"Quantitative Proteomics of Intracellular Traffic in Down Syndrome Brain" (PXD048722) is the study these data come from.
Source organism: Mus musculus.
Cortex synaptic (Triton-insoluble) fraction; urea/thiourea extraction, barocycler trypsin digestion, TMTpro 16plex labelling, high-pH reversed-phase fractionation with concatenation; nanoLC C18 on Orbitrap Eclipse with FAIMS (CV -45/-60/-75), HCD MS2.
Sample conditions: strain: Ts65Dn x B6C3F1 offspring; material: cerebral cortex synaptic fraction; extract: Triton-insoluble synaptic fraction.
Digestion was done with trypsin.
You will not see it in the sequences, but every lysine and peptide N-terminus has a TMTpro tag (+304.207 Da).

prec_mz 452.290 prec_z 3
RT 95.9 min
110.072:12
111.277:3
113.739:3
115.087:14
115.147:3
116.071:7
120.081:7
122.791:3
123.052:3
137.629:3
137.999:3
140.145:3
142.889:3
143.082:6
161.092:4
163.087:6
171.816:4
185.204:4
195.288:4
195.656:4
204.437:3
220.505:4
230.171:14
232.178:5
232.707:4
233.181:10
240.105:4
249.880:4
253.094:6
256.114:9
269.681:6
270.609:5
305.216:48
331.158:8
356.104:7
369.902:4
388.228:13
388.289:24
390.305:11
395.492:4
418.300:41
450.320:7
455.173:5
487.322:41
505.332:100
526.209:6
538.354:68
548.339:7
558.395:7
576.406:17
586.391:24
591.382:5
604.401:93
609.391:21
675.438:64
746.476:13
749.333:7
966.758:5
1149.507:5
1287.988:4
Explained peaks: 115.087 = AA-CO internal, 143.082 = AA internal, 269.681 = y2^2, 305.216 = tag ion, 390.305 = a1, 418.300 = b1, 487.322 = b2-H2O, 505.332 = b2, 538.354 = y2, 576.406 = a3, 586.391 = b3-H2O, 591.382 = y3-H2O, 604.401 = b3, 609.391 = y3, 675.438 = b4, 746.476 = b5
Best hit: ISVAAASK 98%
Modifications: only the fixed ones; Elemental formula: C48[13C]14H109N11[15N]4O17; Bond coverage: 6 of 7; Measured neutral mass: 1353.848 Da